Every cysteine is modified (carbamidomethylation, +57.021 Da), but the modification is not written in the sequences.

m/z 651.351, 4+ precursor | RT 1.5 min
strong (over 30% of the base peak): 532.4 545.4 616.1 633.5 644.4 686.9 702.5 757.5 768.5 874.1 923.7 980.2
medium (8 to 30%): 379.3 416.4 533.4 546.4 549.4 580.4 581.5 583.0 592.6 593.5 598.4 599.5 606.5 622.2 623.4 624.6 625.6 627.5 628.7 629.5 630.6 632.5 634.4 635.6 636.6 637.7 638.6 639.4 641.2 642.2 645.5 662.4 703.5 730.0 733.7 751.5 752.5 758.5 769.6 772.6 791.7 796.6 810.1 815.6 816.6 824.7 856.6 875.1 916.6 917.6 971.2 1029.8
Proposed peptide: GHAAVLLPFDPERDEVVLVEQIR (confidence 99%)
PTMs: none
Formula: C117H188N32O35
Calculated monoisotopic mass: 2601.3915 Da
Share of listed intensity explained: 46%
Bond coverage: 11 of 22
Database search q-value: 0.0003
Residues the ladder does not order: G1-L6, P8-D10, P11-E12, D14-E15, Q21-R23
Peaks accounted for: 923.7 b17++ | 874.1 b16++ | 545.4 y4 | 686.9 b19+++ | 644.4 y5 | 702.5 b13++ | 980.2 b18++ | 757.5 y6 | 824.7 b15++ | 662.4 b7 | 416.4 y3 | 971.2 y16++ or b18-H2O++ | 645.5 y5 iso1 | 791.7 y13++ | 758.5 y6 iso1 | 624.6 b12++ | 856.6 y7 | 546.4 y4 iso1 | 549.4 b6 | 1029.8 b19++

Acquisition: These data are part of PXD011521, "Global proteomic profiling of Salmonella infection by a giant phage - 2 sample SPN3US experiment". Digested with trypsin. MS/MS acquired on LTQ Orbitrap Velos. Fragment tolerance: 0.5 m/z.